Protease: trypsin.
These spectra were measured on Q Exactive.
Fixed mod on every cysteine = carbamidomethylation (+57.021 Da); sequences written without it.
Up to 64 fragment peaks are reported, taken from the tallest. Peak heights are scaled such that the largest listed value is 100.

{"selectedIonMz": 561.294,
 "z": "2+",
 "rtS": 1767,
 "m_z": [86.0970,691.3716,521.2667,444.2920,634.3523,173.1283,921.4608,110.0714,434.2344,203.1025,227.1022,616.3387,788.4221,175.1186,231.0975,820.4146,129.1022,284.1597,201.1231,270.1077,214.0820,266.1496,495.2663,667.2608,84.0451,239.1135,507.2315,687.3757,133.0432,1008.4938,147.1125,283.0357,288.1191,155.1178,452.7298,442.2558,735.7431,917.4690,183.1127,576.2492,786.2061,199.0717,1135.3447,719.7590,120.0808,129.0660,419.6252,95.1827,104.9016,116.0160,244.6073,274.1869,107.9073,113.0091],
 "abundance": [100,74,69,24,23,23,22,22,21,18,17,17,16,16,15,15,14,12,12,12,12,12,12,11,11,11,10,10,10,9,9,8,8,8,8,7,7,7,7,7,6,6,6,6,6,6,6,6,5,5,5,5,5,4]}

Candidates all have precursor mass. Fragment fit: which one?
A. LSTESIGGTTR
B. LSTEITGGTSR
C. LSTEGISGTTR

C: LSTEGISGTTR.

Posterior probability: 99%
Labelled peaks:
imm E-H2O: 84.0451
imm L/I: 86.0970
a2: 173.1283
y1: 175.1186
b2-H2O: 183.1127
b2: 201.1231
internal TT: 203.1025
internal TE: 231.0975
internal TEG-H2O: 270.1077
b3-H2O: 284.1597
internal TEG: 288.1191
y4: 434.2344
y5: 521.2667
y6-H2O: 616.3387
y6: 634.3523
y7: 691.3716
y8: 820.4146
y9: 921.4608
y10: 1008.4938